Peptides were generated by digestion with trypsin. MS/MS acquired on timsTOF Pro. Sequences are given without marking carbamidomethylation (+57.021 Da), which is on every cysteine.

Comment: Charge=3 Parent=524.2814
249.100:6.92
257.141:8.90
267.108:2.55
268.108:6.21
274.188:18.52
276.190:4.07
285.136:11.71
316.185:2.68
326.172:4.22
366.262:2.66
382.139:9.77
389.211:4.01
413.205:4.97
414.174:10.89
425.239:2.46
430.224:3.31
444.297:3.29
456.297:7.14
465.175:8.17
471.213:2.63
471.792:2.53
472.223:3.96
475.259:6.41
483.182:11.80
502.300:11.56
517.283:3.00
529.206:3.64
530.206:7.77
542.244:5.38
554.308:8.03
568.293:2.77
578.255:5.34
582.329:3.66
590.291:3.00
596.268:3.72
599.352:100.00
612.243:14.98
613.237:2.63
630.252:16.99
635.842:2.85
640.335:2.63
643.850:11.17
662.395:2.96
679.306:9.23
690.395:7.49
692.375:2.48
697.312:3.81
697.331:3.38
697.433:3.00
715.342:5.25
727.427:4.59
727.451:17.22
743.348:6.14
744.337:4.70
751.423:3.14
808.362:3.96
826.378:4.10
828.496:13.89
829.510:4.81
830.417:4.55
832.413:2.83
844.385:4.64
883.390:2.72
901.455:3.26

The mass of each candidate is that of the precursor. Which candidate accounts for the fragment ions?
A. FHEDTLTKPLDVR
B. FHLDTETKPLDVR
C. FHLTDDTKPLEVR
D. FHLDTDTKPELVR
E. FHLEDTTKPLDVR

Which one? A, FHEDTLTKPLDVR.

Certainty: very high
Peak annotations: 249.100 [internal HE-18], 257.141 [a2], 267.108 [internal HE], 274.188 [y2], 285.136 [b2], 316.185 [internal TLT], 326.172 [internal PLD], 382.139 [internal HED], 389.211 [y3], 414.174 [b3], 425.239 [internal PLDV], 475.259 [y12(3+)], 483.182 [internal HEDT], 502.300 [y4], 529.206 [b4], 582.329 [y5-17], 599.352 [y5], 612.243 [b5-18], 630.252 [b5], 643.850 [y11(2+)], 727.451 [y6], 826.378 [b7-18], 828.496 [y7], 844.385 [b7]